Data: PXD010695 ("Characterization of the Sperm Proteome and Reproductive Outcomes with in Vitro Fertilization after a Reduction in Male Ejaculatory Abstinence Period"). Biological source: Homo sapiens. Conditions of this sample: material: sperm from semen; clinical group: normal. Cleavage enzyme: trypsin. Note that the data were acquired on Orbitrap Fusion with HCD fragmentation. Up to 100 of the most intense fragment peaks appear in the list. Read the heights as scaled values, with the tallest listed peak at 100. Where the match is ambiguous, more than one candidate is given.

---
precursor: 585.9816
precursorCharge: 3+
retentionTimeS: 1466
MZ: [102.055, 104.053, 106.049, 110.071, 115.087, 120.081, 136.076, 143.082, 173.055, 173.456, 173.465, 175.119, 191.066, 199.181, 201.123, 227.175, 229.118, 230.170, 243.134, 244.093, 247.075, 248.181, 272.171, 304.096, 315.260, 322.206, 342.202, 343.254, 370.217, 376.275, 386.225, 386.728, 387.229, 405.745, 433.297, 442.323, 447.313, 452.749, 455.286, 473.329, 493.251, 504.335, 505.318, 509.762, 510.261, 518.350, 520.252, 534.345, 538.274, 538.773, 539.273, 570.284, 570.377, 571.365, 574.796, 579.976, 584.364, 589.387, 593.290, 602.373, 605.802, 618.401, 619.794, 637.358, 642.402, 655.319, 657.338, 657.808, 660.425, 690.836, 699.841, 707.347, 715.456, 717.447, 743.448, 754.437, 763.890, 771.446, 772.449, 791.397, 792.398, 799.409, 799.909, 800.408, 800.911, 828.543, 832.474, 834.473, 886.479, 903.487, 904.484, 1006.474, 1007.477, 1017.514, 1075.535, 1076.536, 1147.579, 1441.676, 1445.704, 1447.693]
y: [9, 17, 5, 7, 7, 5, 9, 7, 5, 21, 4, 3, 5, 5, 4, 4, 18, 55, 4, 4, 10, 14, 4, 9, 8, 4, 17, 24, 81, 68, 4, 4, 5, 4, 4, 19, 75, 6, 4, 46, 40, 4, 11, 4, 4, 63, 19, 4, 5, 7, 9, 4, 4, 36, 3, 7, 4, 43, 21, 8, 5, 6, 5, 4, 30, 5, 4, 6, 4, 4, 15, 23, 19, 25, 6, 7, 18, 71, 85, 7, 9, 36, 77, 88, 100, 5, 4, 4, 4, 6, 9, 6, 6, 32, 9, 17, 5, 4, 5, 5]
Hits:
1) [+229.1629]-LVEAEMDGAAAAK[+229.1629] + a sodium ion in place of a proton (+21.982 Da) (site open) (confidence 90%)
Protein match: Outer dense fiber protein 2 (ODF2, Q5BJF6)
Location: 211-223
Fragment annotation: 102.055 immonium E | 104.053 immonium M | 230.170 intact tag | 315.260 a1 | 322.206 y5-NH3^2 | 343.254 b1 | 376.275 y1 | 442.323 b2 | 447.313 y2 | 493.251 y8^2 | 518.350 y3 | 571.365 b3 | 579.976 precursor-H2O^3 | 589.387 y4 | 593.290 y10^2 | 642.402 b4 | 657.808 y11^2 | 660.425 y5 | 707.347 y12^2 | 717.447 y6 | 743.448 a5 | 771.446 b5